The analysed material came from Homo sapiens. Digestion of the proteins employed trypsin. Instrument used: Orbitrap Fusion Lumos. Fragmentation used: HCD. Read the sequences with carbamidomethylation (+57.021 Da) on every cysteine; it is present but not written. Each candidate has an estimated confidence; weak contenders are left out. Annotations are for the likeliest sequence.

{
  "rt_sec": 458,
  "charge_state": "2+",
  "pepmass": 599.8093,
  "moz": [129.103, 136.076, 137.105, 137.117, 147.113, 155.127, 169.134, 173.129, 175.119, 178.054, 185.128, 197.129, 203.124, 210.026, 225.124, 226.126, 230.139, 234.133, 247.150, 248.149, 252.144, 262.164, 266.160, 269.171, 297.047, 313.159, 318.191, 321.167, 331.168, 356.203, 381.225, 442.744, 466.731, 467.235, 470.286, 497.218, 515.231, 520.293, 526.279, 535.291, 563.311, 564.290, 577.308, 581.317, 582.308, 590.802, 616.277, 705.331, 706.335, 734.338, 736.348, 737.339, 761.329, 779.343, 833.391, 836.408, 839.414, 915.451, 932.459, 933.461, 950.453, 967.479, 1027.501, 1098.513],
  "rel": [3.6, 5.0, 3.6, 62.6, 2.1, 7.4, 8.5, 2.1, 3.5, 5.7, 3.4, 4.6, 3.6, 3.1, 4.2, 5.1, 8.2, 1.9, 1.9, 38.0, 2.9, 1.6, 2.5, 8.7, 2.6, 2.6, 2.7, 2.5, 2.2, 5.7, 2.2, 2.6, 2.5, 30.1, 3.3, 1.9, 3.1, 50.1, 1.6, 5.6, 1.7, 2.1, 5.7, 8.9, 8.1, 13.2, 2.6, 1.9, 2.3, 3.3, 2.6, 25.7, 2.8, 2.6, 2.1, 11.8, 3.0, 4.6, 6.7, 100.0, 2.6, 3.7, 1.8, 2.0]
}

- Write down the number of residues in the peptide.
  Its length is 10 residues.

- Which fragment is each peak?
  y1 +K(+8) = 155.127; y2 +Y = 318.191; y5 +GTT = 577.308; y6 +C = 737.339; y7 +V = 836.408; y8 +P = 933.461; y8(2+) = 467.235; y9(2+) +K(+8) = 535.291; b2 +EK(+8) = 266.160; y1-H2O = 137.117; y8-H2O = 915.451; y9-H2O(2+) = 526.279; b2-H2O = 248.149; b6-H2O(2+) = 331.168; parent-H2O(2+) = 590.802; internal-PV-CO = 169.134; internal-PV = 197.129; internal-PVCGT = 515.231; internal-PVCGTT = 616.277; imm. Y = 136.076

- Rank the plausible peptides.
  1. EK(+8)PVCGTTYK(+8) (confident)

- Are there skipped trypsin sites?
  Zero missed sites.